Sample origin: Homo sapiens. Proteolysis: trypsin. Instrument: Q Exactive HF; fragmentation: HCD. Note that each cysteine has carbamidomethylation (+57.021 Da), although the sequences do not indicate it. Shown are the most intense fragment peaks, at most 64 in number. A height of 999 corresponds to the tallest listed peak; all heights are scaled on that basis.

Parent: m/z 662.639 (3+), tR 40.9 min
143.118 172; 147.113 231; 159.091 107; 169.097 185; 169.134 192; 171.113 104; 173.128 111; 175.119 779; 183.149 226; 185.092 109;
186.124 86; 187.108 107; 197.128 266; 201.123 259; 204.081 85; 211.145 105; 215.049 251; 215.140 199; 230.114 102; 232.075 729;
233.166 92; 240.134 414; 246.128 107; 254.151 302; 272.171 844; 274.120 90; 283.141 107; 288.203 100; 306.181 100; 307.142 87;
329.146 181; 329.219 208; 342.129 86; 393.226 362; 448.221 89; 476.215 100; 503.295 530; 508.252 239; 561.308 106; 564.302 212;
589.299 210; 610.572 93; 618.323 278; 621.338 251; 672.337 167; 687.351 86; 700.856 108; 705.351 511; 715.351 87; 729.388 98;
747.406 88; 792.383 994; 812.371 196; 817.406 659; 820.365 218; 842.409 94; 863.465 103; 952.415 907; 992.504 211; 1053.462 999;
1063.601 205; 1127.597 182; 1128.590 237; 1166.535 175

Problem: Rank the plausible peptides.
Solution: ACLPSGSFLTCSSDNTIR, probability 99%

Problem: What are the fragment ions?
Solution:
mz,ion
175.119,y1 +R
288.203,y2 +I
503.295,y4 +NT
618.323,y5 +D
705.351,y6 +S
792.383,y7 +S
952.415,y8 +C
1053.462,y9 +T
232.075,b2 +AC
820.365,b8
186.124,y3-H2O²⁺
812.371,y15-H2O²⁺
204.081,a2
183.149,int. LP-CO
185.092,int. PS
197.128,int. LT-H2O
211.145,int. LP
215.140,int. LT
246.128,int. CL-CO
274.120,int. CL
329.146,int. PSGS
476.215,int. PSGSF
589.299,int. PSGSFL

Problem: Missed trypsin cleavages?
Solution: Count: 0.

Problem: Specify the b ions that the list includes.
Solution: b2 and b8.